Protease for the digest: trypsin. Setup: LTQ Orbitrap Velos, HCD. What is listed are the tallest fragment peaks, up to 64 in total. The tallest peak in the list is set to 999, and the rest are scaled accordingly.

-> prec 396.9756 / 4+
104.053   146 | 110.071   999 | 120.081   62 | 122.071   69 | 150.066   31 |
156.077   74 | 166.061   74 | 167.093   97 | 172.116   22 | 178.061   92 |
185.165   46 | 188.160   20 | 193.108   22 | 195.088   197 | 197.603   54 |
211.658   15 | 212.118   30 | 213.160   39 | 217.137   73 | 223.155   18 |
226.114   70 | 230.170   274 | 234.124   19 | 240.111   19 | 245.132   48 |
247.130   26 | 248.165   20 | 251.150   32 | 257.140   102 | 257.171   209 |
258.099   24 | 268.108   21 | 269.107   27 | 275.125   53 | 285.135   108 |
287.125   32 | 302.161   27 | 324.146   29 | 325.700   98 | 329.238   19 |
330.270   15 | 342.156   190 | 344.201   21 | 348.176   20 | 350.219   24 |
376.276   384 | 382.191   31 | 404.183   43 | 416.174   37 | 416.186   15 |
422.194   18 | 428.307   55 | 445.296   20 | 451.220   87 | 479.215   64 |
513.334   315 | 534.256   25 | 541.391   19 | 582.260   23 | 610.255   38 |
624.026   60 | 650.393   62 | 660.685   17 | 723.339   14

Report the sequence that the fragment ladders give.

The 4+ precursor ion, m/z 396.9756, has neutral mass 1583.873 Da.

Reading from the C-terminal end, the y series starts at water plus a proton (19.018):
y1 376.276: +357.258 = K(+229.16)
y2 513.334: +137.058 = H
y3 650.393: +137.059 = H
Subtracting the last y ion from MH+: 934.49 = an unresolved gap

The b-ion series, read from the N-terminus, with a start of 1.007 (one proton):
b2 195.088: +194.081 = a gap that could be G + H
b3 342.156: +147.068 = F
b4 479.215: +137.059 = H
b5 610.255: +131.040 = M
b6 723.339: +113.084 = L/I

Across the two ladders, b 723.339 to the complement of y 650.393: 212.16 = a gap that could be L/I + V

These steps get as far as <194.081>FHML<212.16>HHK[TMT6plex], leaving the gaps open. I and L are not distinguished.

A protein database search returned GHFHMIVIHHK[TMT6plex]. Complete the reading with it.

194.081 Da is GH, whose residues add up to 194.080.
212.16 Da is VI, whose residues add up to 212.152.
Total: 1583.871 Da calculated, 1583.873 Da from the precursor.

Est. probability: 0.99
Peak assignments: 104.05 -> imm(M); 110.07 -> imm(H); 120.08 -> imm(F); 167.09 -> a2; 185.17 -> IV-CO internal; 195.09 -> b2; 213.16 -> IV internal; 217.14 -> MI-CO internal; 223.16 -> IH-CO internal; 230.17 -> whole tag; 240.11 -> b4^2; 245.13 -> MI internal; 247.13 -> HH-CO internal; 251.15 -> IH internal; 257.14 -> HF-CO internal; 257.17 -> y2^2; 269.11 -> HM internal; 275.13 -> HH internal; 285.14 -> HF internal; 324.15 -> b3-H2O; 325.70 -> y3^2; 342.16 -> b3; 344.20 -> MIV internal; 350.22 -> VIH internal; 376.28 -> y1; 382.19 -> HMI internal; 416.17 -> FHM internal; 422.19 -> HFH internal; 451.22 -> a4; 479.22 -> b4; 513.33 -> y2; 582.26 -> a5; 610.26 -> b5; 650.39 -> y3; 723.34 -> b6